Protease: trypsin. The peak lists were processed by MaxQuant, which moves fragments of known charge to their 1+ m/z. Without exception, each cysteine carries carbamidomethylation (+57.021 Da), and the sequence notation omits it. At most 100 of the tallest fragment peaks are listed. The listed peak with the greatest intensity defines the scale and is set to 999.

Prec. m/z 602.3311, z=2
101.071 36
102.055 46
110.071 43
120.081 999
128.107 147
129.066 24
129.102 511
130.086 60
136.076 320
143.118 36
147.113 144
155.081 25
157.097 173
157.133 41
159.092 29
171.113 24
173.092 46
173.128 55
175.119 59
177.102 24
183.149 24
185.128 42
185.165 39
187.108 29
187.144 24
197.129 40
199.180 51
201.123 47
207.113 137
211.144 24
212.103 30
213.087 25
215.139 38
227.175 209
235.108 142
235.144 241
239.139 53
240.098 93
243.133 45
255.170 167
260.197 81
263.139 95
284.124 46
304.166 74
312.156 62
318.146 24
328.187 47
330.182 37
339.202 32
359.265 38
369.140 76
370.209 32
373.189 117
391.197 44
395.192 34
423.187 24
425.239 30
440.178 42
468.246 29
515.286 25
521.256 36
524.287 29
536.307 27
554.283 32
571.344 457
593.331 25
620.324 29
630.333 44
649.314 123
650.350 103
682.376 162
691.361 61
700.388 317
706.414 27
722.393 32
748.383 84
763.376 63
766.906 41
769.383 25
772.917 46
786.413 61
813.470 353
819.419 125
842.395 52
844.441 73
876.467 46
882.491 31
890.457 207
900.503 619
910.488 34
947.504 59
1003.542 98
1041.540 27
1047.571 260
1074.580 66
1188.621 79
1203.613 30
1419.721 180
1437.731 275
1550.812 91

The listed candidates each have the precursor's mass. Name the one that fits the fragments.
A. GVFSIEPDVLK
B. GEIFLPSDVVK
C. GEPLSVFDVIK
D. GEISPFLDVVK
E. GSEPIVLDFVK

The answer is A, GVFSIEPDVLK. Compare the matched b and y ions: 12 for A, 1 for B, 4 for C, 1 for D and 1 for E.

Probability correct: 90%
Fragment annotation:
* 147.113 = y(1)
* 260.197 = y(2)
* 359.265 = y(3)
* 571.344 = y(5)
* 700.388 = y(6)
* 813.470 = y(7)
* 900.503 = y(8)
* 1047.571 = y(9)
* 524.287 = y(9)^2
* 157.097 = b(2)
* 304.166 = b(3)
* 391.197 = b(4)
* 130.086 = y(1)-NH3
* 682.376 = y(6)-H2O
* 882.491 = y(8)-H2O
* 515.286 = y(9)-H2O^2
* 373.189 = b(4)-H2O
* 129.102 = a(2)
* 593.331 = prec-H2O^2
* 173.128 = internal SI-CO
* 201.123 = internal SI
* 207.113 = internal FS-CO
* 213.087 = internal PD
* 215.139 = internal IE-CO
* 235.108 = internal FS
* 243.133 = internal IE
* 312.156 = internal PDV
* 328.187 = internal DVL
* 425.239 = internal PDVL
* 102.055 = immonium E
* 120.081 = immonium F